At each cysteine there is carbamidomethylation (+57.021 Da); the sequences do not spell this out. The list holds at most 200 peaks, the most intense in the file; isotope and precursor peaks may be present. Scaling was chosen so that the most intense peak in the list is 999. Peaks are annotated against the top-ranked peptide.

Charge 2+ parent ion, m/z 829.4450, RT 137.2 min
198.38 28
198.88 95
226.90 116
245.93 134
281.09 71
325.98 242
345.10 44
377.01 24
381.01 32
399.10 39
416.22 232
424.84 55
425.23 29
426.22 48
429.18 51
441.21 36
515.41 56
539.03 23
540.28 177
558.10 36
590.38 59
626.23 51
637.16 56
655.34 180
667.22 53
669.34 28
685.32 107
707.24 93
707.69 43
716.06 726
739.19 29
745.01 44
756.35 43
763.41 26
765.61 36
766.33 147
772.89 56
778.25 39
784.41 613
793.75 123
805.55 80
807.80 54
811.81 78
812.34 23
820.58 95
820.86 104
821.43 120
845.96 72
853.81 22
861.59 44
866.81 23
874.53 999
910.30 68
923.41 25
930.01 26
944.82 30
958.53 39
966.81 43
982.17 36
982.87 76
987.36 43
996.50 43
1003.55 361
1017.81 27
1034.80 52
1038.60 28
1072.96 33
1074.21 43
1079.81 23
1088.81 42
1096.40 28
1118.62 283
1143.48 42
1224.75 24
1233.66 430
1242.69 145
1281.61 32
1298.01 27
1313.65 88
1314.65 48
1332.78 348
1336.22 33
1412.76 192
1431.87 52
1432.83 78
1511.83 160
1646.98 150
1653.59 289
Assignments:
ion	m/z
y2	245.93
y3	345.10
y4	416.22
y5	515.41
y8	874.53
y9	1003.55
y10	1118.62
y11	1233.66
y12	1332.78
y13	1431.87
y13^2	716.06
y14^2	772.89
b2	226.90
b3	325.98
b4	425.23
b5	540.28
b6	655.34
b7	784.41
b9	996.50
b10	1143.48
b11	1242.69
b12	1313.65
b13	1412.76
b14	1511.83
b7-18	766.33
b11-18	1224.75
precursor-18^2	820.58
precursor-17^2	821.43
Top candidate: ILVVDDEPDFVAVVK, 0.99
Modifications: none; Chemical formula: C77H124N16O24; Calculated mass: 1656.8974 Da; Backbone bonds with an ion: 13 of 14; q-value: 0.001; Taxon: Desulfobacula toluolica; Measured neutral mass: 1656.875 Da; Residues the ladder does not order: P8-D9

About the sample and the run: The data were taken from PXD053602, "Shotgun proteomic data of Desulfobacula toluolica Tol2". Origin (species): Desulfobacula toluolica Tol2. Sample details: strain: Tol2; material: cells. Protease for the digest: trypsin. The instrument was Bruker Daltonics amaZon series. MS2 resolution: low (0.5 m/z tolerance).